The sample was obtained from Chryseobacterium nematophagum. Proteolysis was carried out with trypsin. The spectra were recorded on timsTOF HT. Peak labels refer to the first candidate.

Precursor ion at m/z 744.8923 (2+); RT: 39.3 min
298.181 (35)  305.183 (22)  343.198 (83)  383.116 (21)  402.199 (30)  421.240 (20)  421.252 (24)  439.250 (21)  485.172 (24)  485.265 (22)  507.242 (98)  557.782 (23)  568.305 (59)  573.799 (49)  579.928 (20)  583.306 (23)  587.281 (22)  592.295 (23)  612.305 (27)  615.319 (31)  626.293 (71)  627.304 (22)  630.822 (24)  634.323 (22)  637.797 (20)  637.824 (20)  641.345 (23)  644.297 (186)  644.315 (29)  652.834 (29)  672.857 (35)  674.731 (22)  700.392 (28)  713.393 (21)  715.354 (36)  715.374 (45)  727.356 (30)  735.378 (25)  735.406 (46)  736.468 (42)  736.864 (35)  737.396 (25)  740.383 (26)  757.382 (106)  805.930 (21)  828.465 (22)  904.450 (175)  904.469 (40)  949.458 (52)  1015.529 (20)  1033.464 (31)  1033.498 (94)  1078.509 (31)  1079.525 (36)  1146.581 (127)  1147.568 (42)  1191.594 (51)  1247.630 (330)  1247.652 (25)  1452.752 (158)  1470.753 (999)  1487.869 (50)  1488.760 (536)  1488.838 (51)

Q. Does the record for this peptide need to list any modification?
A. No, none to report.

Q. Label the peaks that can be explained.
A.
305.183 → y3 +GTK
507.242 → y5 +SD
644.297 → y6 +H
757.382 → y7 +I
904.450 → y8 +F
1033.498 → y9 +E
1146.581 → y10 +L
573.799 → y10++
1247.630 → y11 +T
343.198 → b3 +QLT
402.199 → y4-H2O
626.293 → y6-H2O
615.319 → y11-H2O++
715.374 → b6-NH3
612.305 → b11-H2O++

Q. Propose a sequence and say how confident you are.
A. QLTLEFIHSDGTK, 99%